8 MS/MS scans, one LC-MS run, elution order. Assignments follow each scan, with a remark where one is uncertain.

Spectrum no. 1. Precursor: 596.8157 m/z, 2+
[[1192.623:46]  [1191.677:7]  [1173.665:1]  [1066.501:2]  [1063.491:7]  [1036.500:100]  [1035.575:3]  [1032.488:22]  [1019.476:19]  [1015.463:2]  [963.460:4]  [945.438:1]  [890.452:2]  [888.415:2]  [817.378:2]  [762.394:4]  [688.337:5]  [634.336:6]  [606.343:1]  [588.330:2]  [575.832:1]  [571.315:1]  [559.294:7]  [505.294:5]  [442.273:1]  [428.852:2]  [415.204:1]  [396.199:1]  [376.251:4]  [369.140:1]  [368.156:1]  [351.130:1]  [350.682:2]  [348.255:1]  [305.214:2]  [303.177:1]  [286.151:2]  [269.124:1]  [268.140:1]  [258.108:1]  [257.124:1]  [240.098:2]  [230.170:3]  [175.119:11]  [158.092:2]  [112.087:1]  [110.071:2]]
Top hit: [TMTpro]-AQ[Deamidated]EQQQR
Confidence: secure, 99%
Annotation: prec = 1192.623; y1 = 175.119; y4 = 559.294; b3 = 634.336; y5 = 688.337; b2 = 505.294; b4 = 762.394; b1 = 376.251; y1-NH3 = 158.092; b5 = 890.452; y2-NH3 = 286.151; y6 = 817.378; intact tag = 305.214; Imm-R-NH3 = 112.087; a3 = 606.343; a1 = 348.255; y2 = 303.177

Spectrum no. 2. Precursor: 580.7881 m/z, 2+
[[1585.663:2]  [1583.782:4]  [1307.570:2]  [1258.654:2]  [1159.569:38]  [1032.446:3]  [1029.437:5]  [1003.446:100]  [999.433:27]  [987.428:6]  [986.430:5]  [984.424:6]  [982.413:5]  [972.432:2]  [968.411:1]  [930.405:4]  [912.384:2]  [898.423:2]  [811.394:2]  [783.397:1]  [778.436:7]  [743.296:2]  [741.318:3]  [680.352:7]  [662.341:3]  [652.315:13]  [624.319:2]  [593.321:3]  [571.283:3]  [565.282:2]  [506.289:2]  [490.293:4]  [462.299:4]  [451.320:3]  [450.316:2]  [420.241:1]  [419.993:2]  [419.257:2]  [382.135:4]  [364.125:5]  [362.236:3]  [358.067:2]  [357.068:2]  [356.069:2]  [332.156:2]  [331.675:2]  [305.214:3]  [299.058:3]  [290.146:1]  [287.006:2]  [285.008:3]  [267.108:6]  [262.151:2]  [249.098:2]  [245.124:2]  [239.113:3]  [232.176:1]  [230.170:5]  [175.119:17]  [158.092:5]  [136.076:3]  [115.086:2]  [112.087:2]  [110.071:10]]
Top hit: [TMTpro]-NSSSMSSR as its M+1 isotope
Confidence: probable, 90%
Annotation: prec = 1159.569; y1 = 175.119; b4 = 680.352; y1-NH3 = 158.092; prec-H2O^2 = 571.283; b3 = 593.321; y7 = 741.318; intact tag = 305.214; b4-H2O = 662.341; y3-NH3 = 332.156; Imm-R-NH3 = 112.087; y2 = 262.151; y2-NH3 = 245.124; b5 = 811.394; b1 = 419.257; b6 = 898.423; b2 = 506.289; a5 = 783.397

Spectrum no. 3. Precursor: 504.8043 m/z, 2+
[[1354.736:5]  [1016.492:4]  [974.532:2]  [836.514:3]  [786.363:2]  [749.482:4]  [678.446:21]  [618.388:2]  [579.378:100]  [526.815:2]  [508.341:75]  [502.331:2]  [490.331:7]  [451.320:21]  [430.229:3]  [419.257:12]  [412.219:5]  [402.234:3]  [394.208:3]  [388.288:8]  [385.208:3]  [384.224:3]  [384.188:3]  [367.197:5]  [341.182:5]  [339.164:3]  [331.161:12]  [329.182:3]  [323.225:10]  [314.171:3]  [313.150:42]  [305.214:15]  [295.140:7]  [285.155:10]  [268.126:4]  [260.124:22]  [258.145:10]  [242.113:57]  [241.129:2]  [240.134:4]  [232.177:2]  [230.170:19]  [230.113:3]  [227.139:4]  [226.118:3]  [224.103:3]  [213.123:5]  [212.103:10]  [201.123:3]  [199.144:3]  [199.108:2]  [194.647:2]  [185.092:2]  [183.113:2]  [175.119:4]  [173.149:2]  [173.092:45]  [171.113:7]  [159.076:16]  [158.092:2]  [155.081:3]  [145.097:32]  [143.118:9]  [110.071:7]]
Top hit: TASAVAGK[TMTpro]
Confidence: secure, 99%
Annotation: y3 = 579.378; y2 = 508.341; b3-H2O = 242.113; b2 = 173.092; b4-H2O = 313.150; a2 = 145.097; b3 = 260.124; y1 = 451.320; y4 = 678.446; internal-AS = 159.076; intact tag = 305.214; b4 = 331.161; internal-ASA-H2O = 212.103; internal-SAV = 258.145; internal-AV-CO = 143.118; internal-AV = 171.113; y2-H2O = 490.331; b5-H2O = 412.219; y5 = 749.482; internal-SAV-H2O = 240.134; internal-ASAV = 329.182; internal-ASA = 230.113; a5 = 402.234; y6 = 836.514; b5 = 430.229; b2-H2O = 155.081

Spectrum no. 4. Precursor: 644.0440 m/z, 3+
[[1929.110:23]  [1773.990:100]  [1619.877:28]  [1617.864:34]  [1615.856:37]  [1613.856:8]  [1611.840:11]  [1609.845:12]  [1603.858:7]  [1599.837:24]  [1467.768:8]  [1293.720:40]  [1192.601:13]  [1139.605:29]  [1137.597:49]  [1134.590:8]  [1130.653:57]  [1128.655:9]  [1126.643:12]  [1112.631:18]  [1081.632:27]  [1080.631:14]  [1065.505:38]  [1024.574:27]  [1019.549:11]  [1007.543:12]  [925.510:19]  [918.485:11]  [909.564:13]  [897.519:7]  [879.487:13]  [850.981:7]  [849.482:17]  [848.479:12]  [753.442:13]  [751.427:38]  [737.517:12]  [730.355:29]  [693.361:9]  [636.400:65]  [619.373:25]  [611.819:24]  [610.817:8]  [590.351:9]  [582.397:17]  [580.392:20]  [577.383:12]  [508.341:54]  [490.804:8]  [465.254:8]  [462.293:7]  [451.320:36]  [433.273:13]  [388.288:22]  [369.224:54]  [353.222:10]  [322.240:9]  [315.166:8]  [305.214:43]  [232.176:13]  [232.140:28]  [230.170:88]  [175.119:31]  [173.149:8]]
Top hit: [TMTpro]-K[TMTpro]GEGAQN[Deamidated]QGK[TMTpro]
Confidence: secure, 99%
Annotation: y3 = 636.400; y2 = 508.341; intact tag = 305.214; y4 = 751.427; y1 = 451.320; y3-NH3 = 619.373; y5 = 879.487; y7 = 1007.543; b1 = 737.517; b6^2 = 590.351; b4^2 = 490.804; b3^2 = 462.293

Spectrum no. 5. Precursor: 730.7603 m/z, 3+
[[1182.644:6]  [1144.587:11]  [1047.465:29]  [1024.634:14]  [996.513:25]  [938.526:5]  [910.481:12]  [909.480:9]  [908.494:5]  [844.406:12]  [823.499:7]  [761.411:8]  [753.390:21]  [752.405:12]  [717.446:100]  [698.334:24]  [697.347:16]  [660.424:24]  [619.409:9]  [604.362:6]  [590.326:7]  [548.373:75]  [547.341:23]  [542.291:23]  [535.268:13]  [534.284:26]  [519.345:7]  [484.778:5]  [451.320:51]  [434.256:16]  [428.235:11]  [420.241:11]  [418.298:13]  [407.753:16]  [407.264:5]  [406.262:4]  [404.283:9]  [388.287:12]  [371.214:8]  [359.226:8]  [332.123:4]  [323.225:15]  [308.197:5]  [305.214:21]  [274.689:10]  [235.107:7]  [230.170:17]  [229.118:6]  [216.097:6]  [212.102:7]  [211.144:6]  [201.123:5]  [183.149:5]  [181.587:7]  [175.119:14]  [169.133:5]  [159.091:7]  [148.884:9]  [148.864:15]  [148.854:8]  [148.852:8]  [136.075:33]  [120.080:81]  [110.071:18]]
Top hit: [TMTpro]-ELLGPPLVEN[Deamidated]GFAPK[TMTpro]
Confidence: probable, 90%
Annotation: b4 = 717.446; Imm-F = 120.080; y2 = 548.373; y1 = 451.320; y7^2 = 534.284; b3 = 660.424; b2 = 547.341; intact tag = 305.214; b1 = 434.256; b7 = 1024.634; y2^2 = 274.689; y3 = 619.409; y5 = 823.499; a2 = 519.345; internal-VE = 229.118; internal-PL = 211.144; y6 = 938.526; internal-PL-CO = 183.149; internal-PPLV = 407.264; internal-VE-CO = 201.123; internal-PPL = 308.197; a1 = 406.262

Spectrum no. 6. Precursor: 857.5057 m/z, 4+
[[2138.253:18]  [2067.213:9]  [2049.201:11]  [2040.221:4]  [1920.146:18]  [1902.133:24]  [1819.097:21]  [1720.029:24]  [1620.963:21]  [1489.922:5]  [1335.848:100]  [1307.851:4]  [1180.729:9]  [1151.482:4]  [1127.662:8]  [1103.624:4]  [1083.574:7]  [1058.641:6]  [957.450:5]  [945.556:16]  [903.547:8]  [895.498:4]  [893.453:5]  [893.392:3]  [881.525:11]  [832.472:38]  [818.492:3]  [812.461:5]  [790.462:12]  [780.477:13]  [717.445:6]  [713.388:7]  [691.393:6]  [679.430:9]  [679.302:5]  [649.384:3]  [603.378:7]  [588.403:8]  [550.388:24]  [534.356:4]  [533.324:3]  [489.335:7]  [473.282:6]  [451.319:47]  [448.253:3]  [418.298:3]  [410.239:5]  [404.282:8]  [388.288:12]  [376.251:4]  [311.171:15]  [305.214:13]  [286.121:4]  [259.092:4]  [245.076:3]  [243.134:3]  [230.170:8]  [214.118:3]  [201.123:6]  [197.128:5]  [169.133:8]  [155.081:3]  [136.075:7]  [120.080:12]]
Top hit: [TMTpro]-VALEGLRPTIPPGISPHVC[Carbamidomethyl]K[TMTpro]LMK[TMTpro] as its M+1 isotope
Confidence: uncertain, 55%
Annotation: y1 = 451.319; y8 = 1620.963; intact tag = 305.214; b3 = 588.403; b15^2 = 903.547; b1 = 404.282; y13^3 = 691.393; b4 = 717.445; b17 = 2040.221

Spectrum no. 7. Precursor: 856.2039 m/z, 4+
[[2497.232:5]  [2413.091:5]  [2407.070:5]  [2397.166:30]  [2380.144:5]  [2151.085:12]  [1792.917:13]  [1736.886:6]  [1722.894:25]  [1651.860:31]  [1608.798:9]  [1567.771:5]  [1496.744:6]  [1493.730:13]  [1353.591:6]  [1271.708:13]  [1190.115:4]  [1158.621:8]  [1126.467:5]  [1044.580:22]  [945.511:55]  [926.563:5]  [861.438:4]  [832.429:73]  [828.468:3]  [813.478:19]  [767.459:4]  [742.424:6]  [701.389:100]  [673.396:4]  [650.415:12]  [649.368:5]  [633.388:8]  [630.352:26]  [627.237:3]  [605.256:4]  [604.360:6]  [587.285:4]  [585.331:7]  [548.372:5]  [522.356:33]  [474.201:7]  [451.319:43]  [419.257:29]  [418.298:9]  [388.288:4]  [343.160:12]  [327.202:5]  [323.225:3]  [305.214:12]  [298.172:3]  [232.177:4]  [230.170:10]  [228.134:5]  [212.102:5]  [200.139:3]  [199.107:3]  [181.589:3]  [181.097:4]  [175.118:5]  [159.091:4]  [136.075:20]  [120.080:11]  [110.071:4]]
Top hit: [TMTpro]-NPNAMLVNLEEGLAPTYQDVLYQAK[TMTpro], carrying a sodium ion in place of a proton (+21.982 Da) at an undetermined site
Confidence: probable, 90%
Annotation: b4 = 701.389; b5 = 832.429; b6 = 945.511; y1 = 451.319; y2 = 522.356; b19 = 2397.166; b1 = 419.257; b3 = 630.352; b7 = 1044.580; Imm-Y = 136.075; y4 = 813.478; b9 = 1271.708; b14 = 1792.917; intact tag = 305.214; y3 = 650.415; internal-QDV = 343.160; y16 = 2151.085; b12 = 1608.798; b8 = 1158.621; y3-NH3 = 633.388; b19-NH3 = 2380.144; y5 = 926.563; internal-PN = 212.102; internal-LVN = 327.202; internal-NL = 228.134; a4 = 673.396; internal-PTYQD = 605.256; internal-PT-H2O = 181.097; internal-NL-CO = 200.139; internal-PT = 199.107

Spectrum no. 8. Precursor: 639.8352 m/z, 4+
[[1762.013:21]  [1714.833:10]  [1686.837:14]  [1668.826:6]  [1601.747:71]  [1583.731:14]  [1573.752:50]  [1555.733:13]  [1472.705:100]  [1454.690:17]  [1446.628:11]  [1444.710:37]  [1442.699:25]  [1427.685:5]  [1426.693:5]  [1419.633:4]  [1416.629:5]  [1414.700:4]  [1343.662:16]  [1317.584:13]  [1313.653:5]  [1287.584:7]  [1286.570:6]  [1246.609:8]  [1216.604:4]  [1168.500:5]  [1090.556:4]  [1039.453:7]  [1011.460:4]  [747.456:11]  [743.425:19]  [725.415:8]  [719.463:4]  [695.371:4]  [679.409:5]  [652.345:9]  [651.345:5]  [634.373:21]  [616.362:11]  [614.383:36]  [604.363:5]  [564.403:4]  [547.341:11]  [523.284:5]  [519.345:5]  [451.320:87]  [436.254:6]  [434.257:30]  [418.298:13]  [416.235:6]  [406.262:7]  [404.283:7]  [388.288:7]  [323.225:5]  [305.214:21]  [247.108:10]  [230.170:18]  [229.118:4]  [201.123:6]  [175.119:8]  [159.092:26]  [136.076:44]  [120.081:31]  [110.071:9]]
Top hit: no confident match

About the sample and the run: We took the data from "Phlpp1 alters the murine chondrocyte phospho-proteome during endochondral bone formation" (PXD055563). Species sampled: Mus musculus. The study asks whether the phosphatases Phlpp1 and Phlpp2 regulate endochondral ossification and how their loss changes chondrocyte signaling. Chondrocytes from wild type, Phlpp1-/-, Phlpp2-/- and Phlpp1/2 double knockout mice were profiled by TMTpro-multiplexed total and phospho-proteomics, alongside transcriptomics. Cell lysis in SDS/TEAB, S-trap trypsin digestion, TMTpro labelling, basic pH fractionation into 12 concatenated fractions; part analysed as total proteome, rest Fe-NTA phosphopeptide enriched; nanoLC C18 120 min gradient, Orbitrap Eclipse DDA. The sample: material: chondrocytes; extract: total protein (unenriched); fraction: 06. Protease for the digest: trypsin.